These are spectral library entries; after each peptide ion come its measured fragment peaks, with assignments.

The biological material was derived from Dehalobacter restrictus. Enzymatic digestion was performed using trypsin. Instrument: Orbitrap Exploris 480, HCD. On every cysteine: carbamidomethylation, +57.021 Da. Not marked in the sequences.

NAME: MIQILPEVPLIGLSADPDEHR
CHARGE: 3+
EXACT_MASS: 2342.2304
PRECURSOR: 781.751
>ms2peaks
120.081: 40; 129.102: 45; 172.115: 84; 175.119: 89 y(1); 183.149: 123 int. LP-CO;
197.128: 53 int. VP; 199.108: 67 int. PE-CO; 211.144: 229 int. LP; 214.155: 153 int. IQ-CO; 217.137: 475 a(2);
227.103: 564 int. PE; 227.175: 36 int. IL; 242.150: 280 int. IQ; 245.132: 217 b(2); 298.176: 47;
310.212: 32 int. VPL; 312.178: 130 y(2); 324.228: 93 int. ILP; 326.171: 440 int. PEV; 327.153: 35 y(5)++;
337.224: 34; 340.186: 106 int. LPE; 355.234: 150 int. IQI; 358.216: 38; 373.190: 885 b(3);
375.186: 37; 381.250: 80 int. PLIG; 383.229: 34; 411.260: 56; 439.255: 95 int. LPEV;
441.220: 152 y(3); 458.279: 77 a(4); 466.339: 45; 486.274: 346 b(4); 494.334: 59 int. PLIGL;
508.313: 51; 536.307: 122 int. PEVPL; 552.730: 53; 599.358: 83 b(5); 605.296: 45 y(11)++;
621.396: 59; 649.392: 130 int. PEVPLI; 653.299: 999 y(5); 680.397: 33; 706.414: 46;
710.364: 315 y(13)++; 759.898: 61 y(14)++; 767.429: 77; 768.327: 105 y(6); 819.497: 36;
839.363: 118 y(7); 861.449: 55; 872.946: 151 y(16)++; 924.523: 56 b(8); 926.396: 358 y(8);
929.492: 46 y(17)++; 934.348: 38; 989.509: 35; 1039.480: 113 y(9); 1096.501: 705 y(10);
1209.585: 205 y(11); 1322.669: 53 y(12); 1419.722: 597 y(13); 1744.890: 32 y(16)
$$$$
Est. probability: 99%

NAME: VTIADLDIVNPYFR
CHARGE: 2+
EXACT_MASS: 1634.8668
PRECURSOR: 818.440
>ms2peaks
113.727: 36; 128.107: 78; 139.074: 31; 146.967: 29; 155.118: 31;
157.134: 75 int. IA-CO; 173.128: 209 a(2); 175.119: 192 y(1); 183.113: 252 b(2)-H2O; 185.128: 92 int. IA;
187.144: 200 int. TI-CO; 197.128: 42 int. TI-H2O; 201.123: 516 b(2); 213.160: 30 int. IV; 215.139: 123 int. TI;
229.119: 79 int. DL; 251.176: 42; 269.186: 35; 272.161: 34; 286.176: 96 int. TIA;
296.197: 634 b(3)-H2O; 300.156: 312 int. IAD; 305.160: 36 y(2)-NH3; 314.208: 122 b(3); 322.187: 70 y(2);
328.187: 43 int. DIV; 344.145: 87 int. DLD; 357.250: 39 a(4); 369.176: 42; 383.193: 97;
385.244: 125 b(4); 401.203: 137 int. TIAD; 411.224: 59; 415.183: 146 int. ADLD; 454.267: 40;
457.229: 32 int. DLDI; 482.260: 132 b(5)-H2O; 485.250: 37 y(3); 496.277: 64; 500.272: 183 b(5);
510.255: 29; 514.288: 40; 528.266: 136; 565.277: 194 y(4)-NH3; 582.303: 587 y(4);
595.346: 53 b(6)-H2O; 611.304: 48; 613.355: 42 b(6); 627.333: 39; 629.312: 54;
679.320: 119 y(5)-NH3; 696.346: 590 y(5); 710.374: 49 b(7)-H2O; 728.382: 112 b(7); 795.414: 796 y(6);
800.318: 30; 908.498: 679 y(7); 1006.503: 29 y(8)-NH3; 1023.525: 999 y(8); 1136.609: 560 y(9);
1234.615: 34 y(10)-NH3; 1251.636: 792 y(10); 1322.673: 798 y(11); 1435.756: 165 y(12)
$$$$
Est. probability: 99%